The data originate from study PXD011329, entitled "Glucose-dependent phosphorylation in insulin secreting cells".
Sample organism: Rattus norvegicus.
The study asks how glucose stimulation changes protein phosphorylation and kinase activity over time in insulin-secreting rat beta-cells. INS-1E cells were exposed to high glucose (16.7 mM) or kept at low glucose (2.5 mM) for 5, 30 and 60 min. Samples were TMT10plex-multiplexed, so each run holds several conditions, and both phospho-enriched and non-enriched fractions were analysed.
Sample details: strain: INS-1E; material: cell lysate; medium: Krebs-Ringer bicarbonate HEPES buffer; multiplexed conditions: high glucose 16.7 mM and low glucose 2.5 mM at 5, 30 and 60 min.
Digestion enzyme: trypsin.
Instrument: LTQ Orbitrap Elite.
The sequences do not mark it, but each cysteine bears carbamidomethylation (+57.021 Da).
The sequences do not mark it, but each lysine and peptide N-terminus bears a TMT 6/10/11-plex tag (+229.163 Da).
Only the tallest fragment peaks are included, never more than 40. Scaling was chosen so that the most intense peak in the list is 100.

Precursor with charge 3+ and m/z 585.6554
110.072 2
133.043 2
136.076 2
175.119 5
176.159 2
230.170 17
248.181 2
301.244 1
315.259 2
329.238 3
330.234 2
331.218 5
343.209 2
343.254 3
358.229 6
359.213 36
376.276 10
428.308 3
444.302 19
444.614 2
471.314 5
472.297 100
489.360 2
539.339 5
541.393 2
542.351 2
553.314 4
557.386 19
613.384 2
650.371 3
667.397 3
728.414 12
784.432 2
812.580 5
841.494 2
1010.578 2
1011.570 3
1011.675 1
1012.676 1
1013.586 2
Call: VVNADISCQYK
Confidence: 0.99
Modifications: only the fixed ones
Formula: C71[13C]8H129N17[15N]2O23S
Calculated monoisotopic mass: 1753.9439 Da
Mass error: +0.3 ppm
Backbone bonds with an ion: 9 of 10
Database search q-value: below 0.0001
From protein: Peptidylglycine alpha-amidating monooxygenase (Pam, P14925)
Observed mass: 1753.944 Da
Order not shown by the fragments: S7-C8
Labelled peaks:
* 376.276 = y1+
* 539.339 = y2+
* 667.397 = y3+
* 329.238 = b1+
* 428.308 = b2+
* 542.351 = b3+
* 613.384 = b4+
* 728.414 = b5+
* 841.494 = b6+
* 650.371 = y3-NH3+
* 301.244 = a1+
* 133.043 = imm. C(cam)
* 136.076 = imm. Y
* 230.170 = whole tag